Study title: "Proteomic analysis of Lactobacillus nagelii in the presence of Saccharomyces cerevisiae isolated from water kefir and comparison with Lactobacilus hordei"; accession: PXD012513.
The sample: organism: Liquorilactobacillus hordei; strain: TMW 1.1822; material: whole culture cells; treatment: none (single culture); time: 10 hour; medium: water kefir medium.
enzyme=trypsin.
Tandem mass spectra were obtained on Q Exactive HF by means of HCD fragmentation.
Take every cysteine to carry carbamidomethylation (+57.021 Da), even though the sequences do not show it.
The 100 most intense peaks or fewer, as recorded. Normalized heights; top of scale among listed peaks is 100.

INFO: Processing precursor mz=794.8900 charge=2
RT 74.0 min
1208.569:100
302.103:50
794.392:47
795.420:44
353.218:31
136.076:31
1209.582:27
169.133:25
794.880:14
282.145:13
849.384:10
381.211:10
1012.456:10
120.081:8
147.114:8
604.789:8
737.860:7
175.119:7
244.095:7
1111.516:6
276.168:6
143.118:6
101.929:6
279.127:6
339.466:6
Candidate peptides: {"(pyro)-QVAVPVYDYSAHTR": "99%"}
Mods: cyclisation to pyroglutamate on the N-terminus; Calculated mass: 1587.7682 Da; Precursor mass error: -1.7 ppm; Intensity explained: 53%; Bond coverage: 7 of 13; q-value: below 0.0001; Source protein: Uridine kinase (udk, A0A3Q8CK51); Taxon: Liquorilactobacillus hordei; Residues whose order the peaks leave open: Q1-A3, D8-H12
Annotated peaks:
1208.569,y10
353.218,a4
136.076,imm. Y
1209.582,y10 M+1
282.145,b3
849.384,y7
381.211,b4
1012.456,y8
604.789,y10^2
175.119,y1
1111.516,y9
276.168,y2